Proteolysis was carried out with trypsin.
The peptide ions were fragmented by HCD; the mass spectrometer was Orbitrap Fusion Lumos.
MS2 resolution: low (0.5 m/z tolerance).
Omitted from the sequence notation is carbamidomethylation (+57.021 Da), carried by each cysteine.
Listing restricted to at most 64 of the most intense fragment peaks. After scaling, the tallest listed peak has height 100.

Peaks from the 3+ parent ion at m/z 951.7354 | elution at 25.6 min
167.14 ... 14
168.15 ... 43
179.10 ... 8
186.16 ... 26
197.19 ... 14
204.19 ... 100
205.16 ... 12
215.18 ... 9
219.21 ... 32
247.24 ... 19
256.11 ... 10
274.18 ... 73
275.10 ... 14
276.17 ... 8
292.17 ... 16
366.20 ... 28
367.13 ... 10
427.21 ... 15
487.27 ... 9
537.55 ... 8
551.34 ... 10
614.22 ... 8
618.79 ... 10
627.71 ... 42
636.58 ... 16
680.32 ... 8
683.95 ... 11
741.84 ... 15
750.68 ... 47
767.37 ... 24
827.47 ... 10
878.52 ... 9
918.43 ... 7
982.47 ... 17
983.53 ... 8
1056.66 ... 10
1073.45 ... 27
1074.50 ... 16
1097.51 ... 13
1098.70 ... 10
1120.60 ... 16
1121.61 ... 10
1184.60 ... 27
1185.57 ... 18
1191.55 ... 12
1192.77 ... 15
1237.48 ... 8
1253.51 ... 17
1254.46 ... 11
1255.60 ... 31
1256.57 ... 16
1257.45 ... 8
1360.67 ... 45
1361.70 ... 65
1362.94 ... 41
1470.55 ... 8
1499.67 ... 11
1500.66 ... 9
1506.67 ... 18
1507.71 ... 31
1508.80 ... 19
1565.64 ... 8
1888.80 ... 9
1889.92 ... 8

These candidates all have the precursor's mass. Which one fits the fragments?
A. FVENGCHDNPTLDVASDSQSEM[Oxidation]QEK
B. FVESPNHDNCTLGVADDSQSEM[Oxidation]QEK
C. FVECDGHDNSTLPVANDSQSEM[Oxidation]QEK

A; FVENGCHDNPTLDVASDSQSEM[Oxidation]QEK.

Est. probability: 99%
What each peak is:
- a2, 219.21
- b2, 247.24
- b5++, 274.18
- b9++, 537.55
- y4, 551.34
- b11++, 636.58
- y5, 680.32
- b12-H2O++, 683.95
- b13++, 750.68
- y6, 767.37
- y8, 982.47
- y8 13C, 983.53
- b9, 1073.45
- b9 13C, 1074.50
- y9, 1097.51
- y9 13C, 1098.70
- y10, 1184.60
- y10 13C, 1185.57
- y11-H2O, 1237.48
- b11-H2O, 1253.51
- b11-H2O 13C, 1254.46
- y11, 1255.60
- y11 13C, 1256.57
- b13, 1499.67
- b13 13C, 1500.66